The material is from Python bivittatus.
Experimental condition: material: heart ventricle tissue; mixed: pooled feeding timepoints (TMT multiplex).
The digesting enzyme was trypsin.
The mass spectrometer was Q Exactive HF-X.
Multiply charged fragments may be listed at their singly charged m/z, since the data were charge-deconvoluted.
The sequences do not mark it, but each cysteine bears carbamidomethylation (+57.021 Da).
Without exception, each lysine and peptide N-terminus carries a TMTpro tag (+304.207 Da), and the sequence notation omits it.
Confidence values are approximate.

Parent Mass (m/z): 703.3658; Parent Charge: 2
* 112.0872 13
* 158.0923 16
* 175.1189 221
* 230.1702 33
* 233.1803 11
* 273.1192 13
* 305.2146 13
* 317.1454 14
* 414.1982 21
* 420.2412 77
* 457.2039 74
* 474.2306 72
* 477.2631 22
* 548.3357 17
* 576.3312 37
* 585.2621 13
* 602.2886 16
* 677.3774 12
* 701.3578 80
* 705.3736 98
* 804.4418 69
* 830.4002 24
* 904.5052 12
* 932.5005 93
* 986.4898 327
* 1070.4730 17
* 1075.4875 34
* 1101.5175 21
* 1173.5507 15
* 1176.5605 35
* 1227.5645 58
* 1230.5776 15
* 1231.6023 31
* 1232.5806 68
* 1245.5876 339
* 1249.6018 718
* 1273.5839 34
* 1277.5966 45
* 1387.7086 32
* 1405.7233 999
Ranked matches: {"DGVEVQPSDR": "99%"}
Modifications: only the fixed ones; Formula: C52[13C]7H97N15[15N]2O22; Calculated mass: 1404.7170 Da; Matched intensity: 61%; Backbone bonds with an ion: 7 of 9; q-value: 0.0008; Protein: Titin (TTN, A0A9F5I8Y1); Stretches of unproven order: P7-D9
Identified fragments: 112.09 imm. R-NH3 | 158.09 y1-NH3 | 175.12 y1 | 273.12 y2-NH3 | 305.21 intact tag | 420.24 b1 | 457.20 y4-NH3 | 474.23 y4 | 477.26 b2 | 548.34 a3 | 576.33 b3 | 585.26 y5-NH3 | 602.29 y5 | 677.38 a4 | 701.36 y6 | 705.37 b4 | 804.44 b5 | 830.40 y7 | 904.51 a6 | 932.50 b6 | 986.49 y9 | 1231.60 b9 | 1405.72 parent